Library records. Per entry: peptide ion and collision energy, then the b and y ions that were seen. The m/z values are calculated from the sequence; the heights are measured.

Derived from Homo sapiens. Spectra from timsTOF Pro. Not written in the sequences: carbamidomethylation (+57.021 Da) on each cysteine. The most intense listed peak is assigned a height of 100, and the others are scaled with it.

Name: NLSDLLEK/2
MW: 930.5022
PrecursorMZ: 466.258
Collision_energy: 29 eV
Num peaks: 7
228.134 54 b2
276.155 100 y2
389.239 47 y3
502.324 93 y4
617.350 49 y5
704.383 71 y6
817.467 55 y7

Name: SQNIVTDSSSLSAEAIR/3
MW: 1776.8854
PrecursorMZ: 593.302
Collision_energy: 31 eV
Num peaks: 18
330.141 27 b3
359.240 22 y3
443.225 31 b4
488.283 55 y4
542.293 46 b5
559.320 16 y5
643.341 16 b6
646.352 100 y6
668.341 55 y13^2+
758.368 30 b7
759.436 28 y7
845.400 42 b8
846.468 22 y8
933.500 20 y9
1019.464 19 b10
1020.532 4 y10
1135.559 13 y11
1236.607 20 y12

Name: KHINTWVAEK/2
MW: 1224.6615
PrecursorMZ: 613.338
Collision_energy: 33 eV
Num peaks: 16
266.161 40 b2
276.155 19 y2
347.193 58 y3
379.245 23 b3
446.261 42 y4
493.288 20 b4
594.336 17 b5
632.340 24 y5
733.388 34 y6
780.415 36 b6
847.431 100 y7
879.484 26 b7
950.521 27 b8
960.515 34 y8
1079.563 19 b9
1097.574 24 y9

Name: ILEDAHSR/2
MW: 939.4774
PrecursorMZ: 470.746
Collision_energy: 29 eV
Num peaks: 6
356.218 12 b3
470.247 40 y4
471.245 46 b4
585.274 21 y5
714.317 100 y6
827.401 46 y7

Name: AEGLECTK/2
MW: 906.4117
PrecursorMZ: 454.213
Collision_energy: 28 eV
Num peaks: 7
201.087 53 b2
248.160 74 y2
408.191 51 y3
537.234 61 y4
650.318 100 y5
707.339 60 y6
836.382 39 y7

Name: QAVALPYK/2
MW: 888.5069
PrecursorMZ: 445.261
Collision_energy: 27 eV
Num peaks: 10
299.171 18 b3
310.176 28 y2
370.208 13 b4
407.229 100 y3
483.293 11 b5
520.313 45 y4
580.345 15 b6
591.350 44 y5
690.419 33 y6
761.456 35 y7

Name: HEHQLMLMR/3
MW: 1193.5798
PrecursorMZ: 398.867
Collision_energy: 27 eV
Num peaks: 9
266.617 58 b4^2+
267.109 28 b2
306.159 82 y2
404.168 50 b3
419.243 100 y3
532.226 9 b4
550.284 41 y4
663.368 45 y5
791.427 25 y6

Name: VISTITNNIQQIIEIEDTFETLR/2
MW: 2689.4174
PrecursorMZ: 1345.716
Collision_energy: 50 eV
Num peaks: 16
389.251 91 y3
401.239 58 b4
514.324 70 b5
518.293 67 y4
665.362 46 y5
729.414 100 b7
766.409 76 y6
843.457 46 b8
881.436 61 y7
956.541 96 b9
1010.479 11 y8
1084.600 91 b10
1123.563 33 y9
1252.606 66 y10
1325.742 41 b12
1365.690 41 y11